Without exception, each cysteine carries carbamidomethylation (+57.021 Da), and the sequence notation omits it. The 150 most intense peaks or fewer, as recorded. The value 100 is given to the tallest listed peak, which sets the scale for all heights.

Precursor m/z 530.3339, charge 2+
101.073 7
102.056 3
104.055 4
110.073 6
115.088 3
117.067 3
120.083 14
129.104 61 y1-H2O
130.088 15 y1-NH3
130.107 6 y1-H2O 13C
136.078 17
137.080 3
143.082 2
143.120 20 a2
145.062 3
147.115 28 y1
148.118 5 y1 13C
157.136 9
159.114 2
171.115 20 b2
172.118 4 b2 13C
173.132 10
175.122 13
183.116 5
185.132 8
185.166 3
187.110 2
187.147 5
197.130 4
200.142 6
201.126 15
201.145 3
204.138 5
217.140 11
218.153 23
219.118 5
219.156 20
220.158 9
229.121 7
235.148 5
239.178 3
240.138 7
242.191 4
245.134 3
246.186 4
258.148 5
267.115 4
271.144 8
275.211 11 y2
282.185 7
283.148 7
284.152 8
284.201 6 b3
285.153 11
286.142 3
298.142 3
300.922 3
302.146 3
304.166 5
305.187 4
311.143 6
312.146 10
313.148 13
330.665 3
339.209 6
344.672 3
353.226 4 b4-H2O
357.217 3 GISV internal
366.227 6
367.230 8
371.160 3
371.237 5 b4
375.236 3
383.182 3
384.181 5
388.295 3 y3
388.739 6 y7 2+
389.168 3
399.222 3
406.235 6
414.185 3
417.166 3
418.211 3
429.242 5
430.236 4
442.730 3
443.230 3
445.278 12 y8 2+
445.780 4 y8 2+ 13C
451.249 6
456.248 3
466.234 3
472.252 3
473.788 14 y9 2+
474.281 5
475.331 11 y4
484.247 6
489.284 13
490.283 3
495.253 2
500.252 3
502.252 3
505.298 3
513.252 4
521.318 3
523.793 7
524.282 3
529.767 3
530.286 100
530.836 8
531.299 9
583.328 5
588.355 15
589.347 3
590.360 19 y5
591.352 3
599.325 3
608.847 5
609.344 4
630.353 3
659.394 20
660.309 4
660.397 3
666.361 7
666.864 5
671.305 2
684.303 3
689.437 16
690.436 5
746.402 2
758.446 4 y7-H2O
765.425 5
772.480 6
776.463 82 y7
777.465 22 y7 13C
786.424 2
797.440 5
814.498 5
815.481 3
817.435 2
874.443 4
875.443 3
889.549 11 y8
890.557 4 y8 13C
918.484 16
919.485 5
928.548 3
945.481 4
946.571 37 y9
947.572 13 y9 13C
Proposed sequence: LGISVDSLKK (99%)
Mods: none; Elemental formula: C47H86N12O15; Theoretical neutral mass: 1058.6336 Da; Precursor mass error: +18.6 ppm; Intensity explained: 35%; Bonds covered: 9 of 9; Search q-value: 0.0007; Neutral mass: 1058.653 Da
Probably co-isolated: GSLDGIKPNMAVTTGK [z=3] - 145.062 is b2; 204.138 is y2; 258.148 is b3; 305.187 is y3; 406.235 is y4; 918.484 is y9

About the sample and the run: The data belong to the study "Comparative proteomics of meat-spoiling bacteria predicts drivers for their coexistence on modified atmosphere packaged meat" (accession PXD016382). Recorded for this sample: material: bacterial cells; medium: meat simulation medium; time: exponential growth phase. Proteins were digested with trypsin. Instrument = Q Exactive HF-X; fragmentation = HCD.